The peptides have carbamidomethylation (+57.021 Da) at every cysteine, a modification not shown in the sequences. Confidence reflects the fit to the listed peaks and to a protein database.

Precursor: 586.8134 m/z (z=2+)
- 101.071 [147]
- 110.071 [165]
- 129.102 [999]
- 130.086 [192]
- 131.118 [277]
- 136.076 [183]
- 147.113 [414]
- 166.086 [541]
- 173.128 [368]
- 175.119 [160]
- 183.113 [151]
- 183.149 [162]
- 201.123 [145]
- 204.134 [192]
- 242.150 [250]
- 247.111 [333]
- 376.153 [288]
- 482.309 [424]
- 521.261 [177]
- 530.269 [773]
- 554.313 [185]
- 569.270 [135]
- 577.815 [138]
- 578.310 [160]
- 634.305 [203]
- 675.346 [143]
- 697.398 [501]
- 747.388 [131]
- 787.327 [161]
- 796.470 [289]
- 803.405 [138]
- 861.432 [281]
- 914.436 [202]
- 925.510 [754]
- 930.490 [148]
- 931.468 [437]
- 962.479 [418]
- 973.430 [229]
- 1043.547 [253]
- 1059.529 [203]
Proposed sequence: LPTNLTEEQK (very high)
Chemical formula: C50H85N13O19
Matched intensity: 36%
Bonds covered: 6 of 9
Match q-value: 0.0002
Observed mass: 1171.612 Da
Assignments:
imm(Q) 101.071
y1-H2O 129.102
y1-NH3 130.086
y1 147.113
a2 183.149
y9-H2O²⁺ 521.261
y9²⁺ 530.269
y5 634.305
y6 747.388
y7 861.432
y8 962.479
y9 1059.529

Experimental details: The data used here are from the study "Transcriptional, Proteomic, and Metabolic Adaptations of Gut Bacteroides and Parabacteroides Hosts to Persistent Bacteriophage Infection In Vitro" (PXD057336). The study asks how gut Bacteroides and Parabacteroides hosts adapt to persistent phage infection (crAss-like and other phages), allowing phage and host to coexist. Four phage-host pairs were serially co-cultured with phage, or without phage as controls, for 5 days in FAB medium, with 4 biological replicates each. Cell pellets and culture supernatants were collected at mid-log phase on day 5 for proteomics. Proteins were cut into peptides with trypsin. Tandem mass spectra were obtained on Orbitrap Exploris 480 by means of HCD fragmentation.